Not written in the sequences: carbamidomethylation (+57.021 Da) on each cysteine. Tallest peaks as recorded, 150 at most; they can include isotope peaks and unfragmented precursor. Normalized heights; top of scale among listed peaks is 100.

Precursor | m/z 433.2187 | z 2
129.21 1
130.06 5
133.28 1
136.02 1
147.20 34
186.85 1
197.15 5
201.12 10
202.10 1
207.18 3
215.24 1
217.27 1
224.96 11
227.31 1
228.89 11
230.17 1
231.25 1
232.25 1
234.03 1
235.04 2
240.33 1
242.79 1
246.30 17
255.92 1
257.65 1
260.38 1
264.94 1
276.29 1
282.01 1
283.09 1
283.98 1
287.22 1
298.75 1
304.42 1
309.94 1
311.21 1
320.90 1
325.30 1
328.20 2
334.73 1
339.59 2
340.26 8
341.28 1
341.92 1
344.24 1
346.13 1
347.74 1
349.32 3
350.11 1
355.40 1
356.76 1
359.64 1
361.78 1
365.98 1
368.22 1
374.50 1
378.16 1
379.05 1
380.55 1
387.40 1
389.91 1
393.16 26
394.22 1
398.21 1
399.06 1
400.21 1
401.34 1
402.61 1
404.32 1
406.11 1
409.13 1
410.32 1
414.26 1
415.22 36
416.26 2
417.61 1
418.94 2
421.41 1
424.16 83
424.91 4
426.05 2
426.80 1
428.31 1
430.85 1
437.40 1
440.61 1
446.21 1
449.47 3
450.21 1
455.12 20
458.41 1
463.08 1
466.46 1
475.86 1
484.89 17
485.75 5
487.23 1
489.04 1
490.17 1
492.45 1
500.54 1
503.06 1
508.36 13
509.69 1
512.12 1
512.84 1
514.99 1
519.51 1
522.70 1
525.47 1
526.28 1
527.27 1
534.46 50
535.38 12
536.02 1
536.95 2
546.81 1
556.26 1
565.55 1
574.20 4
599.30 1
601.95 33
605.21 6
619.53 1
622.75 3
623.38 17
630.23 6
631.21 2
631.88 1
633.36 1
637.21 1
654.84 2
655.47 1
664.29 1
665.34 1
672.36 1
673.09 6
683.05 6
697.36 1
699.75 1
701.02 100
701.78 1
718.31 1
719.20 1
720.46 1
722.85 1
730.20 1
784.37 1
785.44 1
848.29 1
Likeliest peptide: ELDDFVK, almost certain
Modified residues: none
Molecular formula: C39H60N8O14
Theoretical neutral mass: 864.4229 Da
Mass error: -0.1 ppm
Share of listed intensity explained: 35%
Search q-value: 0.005
Neutral mass: 864.423 Da
Stretches of unproven order: E1-L2
Ion assignments:
- 147.20: y1
- 246.30: y2
- 393.16: y3
- 508.36: y4
- 623.38: y5
- 130.06: y1-NH3
- 340.26: b3-H2O
- 455.12: b4-H2O
- 424.16: precursor-H2O^2+
- 394.22: y3 iso1

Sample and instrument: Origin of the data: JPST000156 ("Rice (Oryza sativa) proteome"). Sample: Oryza sativa. The sample: material: undifferentiated cultured cells; extract: tryptic digest; fraction: SCX fraction 2. The enzyme used for digestion was trypsin. Tandem mass spectra were obtained on LTQ Orbitrap. Fragment tolerance: 0.5 m/z.